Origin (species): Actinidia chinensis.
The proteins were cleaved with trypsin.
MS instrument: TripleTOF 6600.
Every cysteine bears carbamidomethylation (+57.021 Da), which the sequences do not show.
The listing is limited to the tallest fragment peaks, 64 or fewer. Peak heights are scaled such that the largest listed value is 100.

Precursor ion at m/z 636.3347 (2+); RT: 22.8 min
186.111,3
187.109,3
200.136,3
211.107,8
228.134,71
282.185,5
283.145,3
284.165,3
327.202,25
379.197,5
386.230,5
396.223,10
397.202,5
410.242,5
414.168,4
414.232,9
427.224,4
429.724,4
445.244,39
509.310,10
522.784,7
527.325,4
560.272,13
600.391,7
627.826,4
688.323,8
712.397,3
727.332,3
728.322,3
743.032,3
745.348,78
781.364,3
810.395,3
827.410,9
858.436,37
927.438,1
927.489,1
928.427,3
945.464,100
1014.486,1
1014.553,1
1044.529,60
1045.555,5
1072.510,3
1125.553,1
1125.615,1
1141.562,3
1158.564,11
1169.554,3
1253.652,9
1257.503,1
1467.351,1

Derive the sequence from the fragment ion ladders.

With m/z 636.3347 and charge 2+, the precursor has a neutral mass of 1270.655 Da.

y ladder from the C-terminus, baseline water + proton = 19.018:
y? 445.244: +426.226 = an unresolved gap
y? 560.272: +115.028 = D
y? 688.323: +128.051 = Q
y? 745.348: +57.025 = G
y? 858.436: +113.088 = L/I
y? 945.464: +87.028 = S
y? 1044.529: +99.065 = V
y? 1158.564: +114.035 = N
The gap from the last y ion to the whole peptide (MH+) is 113.10, which corresponds to L/I

b series from the N-terminal end, starting value H+ (1.007):
b2 228.134: +227.127 = possibly A + R, or L/I + N, or Q + V
b3 327.202: +99.068 = V
b4 414.232: +87.030 = S
b5 527.325: +113.093 = L/I
b7 712.397: +185.072 = possibly A + N, or G + Q
b8 827.410: +115.013 = D
b? 1125.553: +298.143 = an unresolved gap
From the last b ion up to MH+ less water: 128.10 = K

These singly charged ions give only part of the sequence: LNVSLGQD<298.143>K. Read L as L or I.

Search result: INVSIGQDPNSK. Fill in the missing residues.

PNS accounts for the 298.143 gap (calc. 298.128).
The whole peptide comes to 1270.652 Da, against 1270.655 measured.

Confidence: 99%
Peak identities:
445.244,y4
560.272,y5
688.323,y6
745.348,y7
858.436,y8
429.724,y8++
945.464,y9
1044.529,y10
1158.564,y11
228.134,b2
327.202,b3
414.232,b4
527.325,b5
712.397,b7
827.410,b8
1125.553,b11
427.224,y4-H2O
727.332,y7-H2O
728.322,y7-NH3
927.438,y9-H2O
928.427,y9-NH3
1141.562,y11-NH3
211.107,b2-NH3
396.223,b4-H2O
397.202,b4-NH3
509.310,b5-H2O
810.395,b8-NH3
200.136,a2
627.826,parent-NH3++
187.109,int(VS)